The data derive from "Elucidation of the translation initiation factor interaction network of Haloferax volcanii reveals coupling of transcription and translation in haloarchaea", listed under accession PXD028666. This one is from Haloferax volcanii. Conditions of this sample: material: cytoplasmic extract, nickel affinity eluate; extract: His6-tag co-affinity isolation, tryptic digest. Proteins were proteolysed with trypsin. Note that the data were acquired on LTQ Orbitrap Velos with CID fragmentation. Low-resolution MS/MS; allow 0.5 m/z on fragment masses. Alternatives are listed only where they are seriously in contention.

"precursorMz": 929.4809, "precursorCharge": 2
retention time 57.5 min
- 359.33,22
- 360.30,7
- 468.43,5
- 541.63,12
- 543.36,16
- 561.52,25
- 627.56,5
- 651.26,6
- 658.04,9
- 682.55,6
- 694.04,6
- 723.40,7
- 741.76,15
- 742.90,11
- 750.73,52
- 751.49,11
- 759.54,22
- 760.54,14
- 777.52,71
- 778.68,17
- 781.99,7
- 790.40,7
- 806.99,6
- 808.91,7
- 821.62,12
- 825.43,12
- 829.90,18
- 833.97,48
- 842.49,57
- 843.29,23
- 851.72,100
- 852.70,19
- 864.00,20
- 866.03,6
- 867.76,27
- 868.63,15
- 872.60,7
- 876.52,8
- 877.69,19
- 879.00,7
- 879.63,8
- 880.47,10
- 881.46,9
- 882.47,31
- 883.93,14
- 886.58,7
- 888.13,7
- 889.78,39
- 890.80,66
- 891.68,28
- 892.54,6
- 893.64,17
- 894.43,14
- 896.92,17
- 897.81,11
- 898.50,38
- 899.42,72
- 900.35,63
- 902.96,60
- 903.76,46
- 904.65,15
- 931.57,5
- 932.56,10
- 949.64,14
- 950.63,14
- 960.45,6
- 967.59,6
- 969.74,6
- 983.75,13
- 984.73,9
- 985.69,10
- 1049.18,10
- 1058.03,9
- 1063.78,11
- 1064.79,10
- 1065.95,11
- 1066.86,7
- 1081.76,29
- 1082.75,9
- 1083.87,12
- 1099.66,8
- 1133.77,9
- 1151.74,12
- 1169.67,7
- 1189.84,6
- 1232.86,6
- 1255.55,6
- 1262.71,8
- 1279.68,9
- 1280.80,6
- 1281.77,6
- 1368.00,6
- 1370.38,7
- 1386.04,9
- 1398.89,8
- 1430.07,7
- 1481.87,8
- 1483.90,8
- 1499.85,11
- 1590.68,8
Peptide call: RIPTVWRGDSESDLAR (99%)
Formula: C79H128N26O26; Precursor mass error: -1.1 ppm; Intensity explained: 32%; Bonds covered: 5 of 15; Residues whose order the peaks leave open: I2-T4, V5-D9, S10-E11, S12-D13, L14-R16
Peak identities: 359.33 y3, 561.52 y5, 777.52 y7, 851.72 y15++, 468.43 b4, 1081.76 b9, 541.63 b9++, 1499.85 b13, 750.73 b13++, 543.36 y5-H2O, 759.54 y7-H2O, 931.57 y9-H2O, 932.56 y9-NH3, 1063.78 b9-H2O, 1151.74 b10-NH3, 1279.68 b11-H2O, 1481.87 b13-H2O, 842.49 b15++ or y15-H2O++, 949.64 y9 or b8-NH3, 360.30 y3 isotope, 760.54 y7-H2O isotope, 778.68 y7 isotope, 1082.75 b9 isotope